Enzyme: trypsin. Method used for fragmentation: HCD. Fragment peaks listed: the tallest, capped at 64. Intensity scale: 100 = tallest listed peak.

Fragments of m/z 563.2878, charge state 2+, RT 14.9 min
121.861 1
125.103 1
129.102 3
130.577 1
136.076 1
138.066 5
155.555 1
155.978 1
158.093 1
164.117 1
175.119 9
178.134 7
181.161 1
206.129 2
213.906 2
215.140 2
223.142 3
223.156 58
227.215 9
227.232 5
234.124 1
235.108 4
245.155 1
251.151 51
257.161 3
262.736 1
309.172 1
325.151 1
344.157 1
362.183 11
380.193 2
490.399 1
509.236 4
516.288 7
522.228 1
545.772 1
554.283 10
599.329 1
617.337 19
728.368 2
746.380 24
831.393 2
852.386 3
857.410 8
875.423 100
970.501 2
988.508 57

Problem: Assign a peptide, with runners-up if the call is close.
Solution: HLEETGGQVR
Match confidence: near certain

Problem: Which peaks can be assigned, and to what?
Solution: 158.093 (y1-NH3+), 175.119 (y1+), 223.156 (a2+), 251.151 (b2+), 257.161 (y2-NH3+), 309.172 (y6++), 325.151 (b6-H2O++), 344.157 (internal-TGGQ), 362.183 (b3-H2O+), 380.193 (b3+), 509.236 (b4+), 516.288 (y5+), 554.283 (parent-H2O++), 599.329 (y6-H2O+), 617.337 (y6+), 728.368 (y7-H2O+), 746.380 (y7+), 852.386 (b8+), 857.410 (y8-H2O+), 875.423 (y8+), 970.501 (y9-H2O+), 988.508 (y9+)

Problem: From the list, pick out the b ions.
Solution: b2, b3, b4 and b8.

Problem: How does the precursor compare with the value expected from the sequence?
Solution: The error is +3.2 ppm relative to the theoretical m/z of 563.2860.